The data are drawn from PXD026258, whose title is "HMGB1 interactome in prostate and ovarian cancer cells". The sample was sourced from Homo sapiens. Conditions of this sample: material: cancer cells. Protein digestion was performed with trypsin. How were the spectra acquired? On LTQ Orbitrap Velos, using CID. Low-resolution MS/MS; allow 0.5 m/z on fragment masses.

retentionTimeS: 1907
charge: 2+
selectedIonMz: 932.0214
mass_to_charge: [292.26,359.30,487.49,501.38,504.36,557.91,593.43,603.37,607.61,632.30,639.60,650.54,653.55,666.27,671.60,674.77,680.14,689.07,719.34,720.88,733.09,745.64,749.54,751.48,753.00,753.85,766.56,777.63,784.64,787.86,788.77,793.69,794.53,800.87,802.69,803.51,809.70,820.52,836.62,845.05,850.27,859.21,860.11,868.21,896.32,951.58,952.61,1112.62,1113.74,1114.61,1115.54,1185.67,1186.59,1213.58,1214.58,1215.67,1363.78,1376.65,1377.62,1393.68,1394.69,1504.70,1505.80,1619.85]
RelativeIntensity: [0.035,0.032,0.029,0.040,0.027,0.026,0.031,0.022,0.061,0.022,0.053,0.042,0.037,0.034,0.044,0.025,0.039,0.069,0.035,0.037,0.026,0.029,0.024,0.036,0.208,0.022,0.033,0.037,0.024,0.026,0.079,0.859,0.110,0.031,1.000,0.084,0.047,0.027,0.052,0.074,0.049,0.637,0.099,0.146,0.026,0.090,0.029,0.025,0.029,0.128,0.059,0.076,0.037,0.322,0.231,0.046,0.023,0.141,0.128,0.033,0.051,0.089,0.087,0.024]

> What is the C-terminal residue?
The residue is lysine (K).

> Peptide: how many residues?
Residues: 15.

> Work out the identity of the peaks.
359.30 [y3 +VLK] | 487.49 [y4 +K] | 650.54 [y5 +Y] | 749.54 [y6 +V] | 1112.62 [y9 +SIY] | 1619.85 [y13] | 501.38 [b4] | 751.48 [b6 +SY] | 951.58 [b8 +SI] | 1114.61 [b9 +Y] | 1213.58 [b10 +V] | 1376.65 [b11 +Y] | 1504.70 [b12 +K] | 753.00 [b12++] | 802.69 [b13++ +V] | 859.21 [b14++ +L] | 632.30 [y5-H2O] | 793.69 [b13-H2O++] | 1185.67 [a10] | 952.61 [b8 iso1] | 1115.54 [b9 iso1] | 1214.58 [b10 iso1] | 1377.62 [b11 iso1] | 1505.80 [b12 iso1]

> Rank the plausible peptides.
SRKESYSIYVYKVLK
Estimated probability: 0.99
Not ruled out: -

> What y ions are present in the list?
y3, y4, y5, y6, y9 and y13.

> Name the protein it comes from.
Histone H2B type 1-J (H2BC11, P06899), residues 33 to 47; number of other genes with the same peptide: 5.

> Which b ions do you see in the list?
b4, b6, b8, b9, b10, b11, b12, b13 and b14.

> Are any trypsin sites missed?
Yes; the enzyme missed 3, after R2, K3 and K12.